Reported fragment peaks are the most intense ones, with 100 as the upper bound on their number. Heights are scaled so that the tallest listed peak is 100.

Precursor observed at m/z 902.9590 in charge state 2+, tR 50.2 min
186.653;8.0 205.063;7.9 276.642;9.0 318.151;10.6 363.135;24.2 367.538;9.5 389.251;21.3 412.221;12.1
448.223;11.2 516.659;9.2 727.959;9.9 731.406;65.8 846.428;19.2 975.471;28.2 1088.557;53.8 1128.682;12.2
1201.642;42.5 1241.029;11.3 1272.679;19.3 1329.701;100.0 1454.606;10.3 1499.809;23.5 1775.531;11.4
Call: SAM(+15.99)GIGALLEDGLGDTIR (99%)
Mods: oxidation on M3
Formula: C75H129N21O28S
Monoisotopic mass: 1803.9037 Da
Mass error: -0.1 ppm
Bond coverage: 10 of 17
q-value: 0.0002
Order taken from the database: S1-M3, G12-D15, T16-R18
Interpreted peaks: 1329.701 [y13], 731.406 [y7], 1088.557 [y10], 1201.642 [y11], 975.471 [y9], 363.135 [b4], 1499.809 [y15], 389.251 [y3], 1272.679 [y12], 846.428 [y8], 412.221 [b5-CH4SO], 318.151 [int M(+15.99)GI], 205.063 [int M(+15.99)G]

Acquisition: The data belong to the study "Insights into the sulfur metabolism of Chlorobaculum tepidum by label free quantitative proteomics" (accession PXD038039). The sample under study is from Chlorobaculum tepidum TLS. Sample conditions: material: extracellular sulfur globules; time: 40 hours post incubation. The proteins had been digested by trypsin. The data were collected using HCD fragmentation.